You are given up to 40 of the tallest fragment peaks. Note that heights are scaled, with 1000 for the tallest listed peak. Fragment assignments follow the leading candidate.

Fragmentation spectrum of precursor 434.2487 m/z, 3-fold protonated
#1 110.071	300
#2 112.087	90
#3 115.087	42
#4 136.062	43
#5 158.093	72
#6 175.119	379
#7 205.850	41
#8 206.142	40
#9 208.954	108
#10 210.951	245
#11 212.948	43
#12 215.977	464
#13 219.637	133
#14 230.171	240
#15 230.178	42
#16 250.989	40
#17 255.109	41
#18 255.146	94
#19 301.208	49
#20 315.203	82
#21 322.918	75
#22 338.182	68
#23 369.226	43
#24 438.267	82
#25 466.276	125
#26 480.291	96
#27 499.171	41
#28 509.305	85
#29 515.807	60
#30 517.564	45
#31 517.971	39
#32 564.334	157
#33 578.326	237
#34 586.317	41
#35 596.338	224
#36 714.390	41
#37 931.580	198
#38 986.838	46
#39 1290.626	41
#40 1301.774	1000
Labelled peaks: 175.119 (y1 +R), 369.226 (y3 +PP), 466.276 (y4 +P), 301.208 (b1 +[TMT6plex]-A), 438.267 (b2 +H), 219.637 (b2^2+), 509.305 (b3 +A), 596.338 (b4 +S), 158.093 (y1-NH3), 255.146 (y2-NH3), 578.326 (b4-H2O), 110.071 (Imm-H), 112.087 (Imm-R-NH3), 230.171 (cleaved tag)
Best candidate: [TMT6plex]-AHASAAPPPPR
How sure: very strong, 99%
PTMs: a TMT 6/10/11-plex tag on the N-terminus
Formula: C55[13C]4H94N17[15N]O15
Intensity explained: 40%
Cleavages seen: 7 of 10
Source protein: MLX-interacting protein (MLXIP, Q9HAP2)
Observed mass: 1299.724 Da
Residues the ladder does not order: A5-P7

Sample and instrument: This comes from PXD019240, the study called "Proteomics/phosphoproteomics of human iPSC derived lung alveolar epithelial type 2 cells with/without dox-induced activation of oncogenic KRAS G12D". Sample species: Homo sapiens. The sample: strain: iPSC line with NKX2-1 GFP and SFTPC tdTomato reporters; material: iPSC-derived alveolar epithelial type 2 cells; genotype: doxycycline-inducible KRAS G12D in AAVS1; extract: whole proteome; tmt mix: doxycycline vs vehicle. Digested with trypsin. MS/MS acquired on Q Exactive HF-X. Peaks come from MaxQuant's processed lists, in which most multiply charged fragments are given as 1+.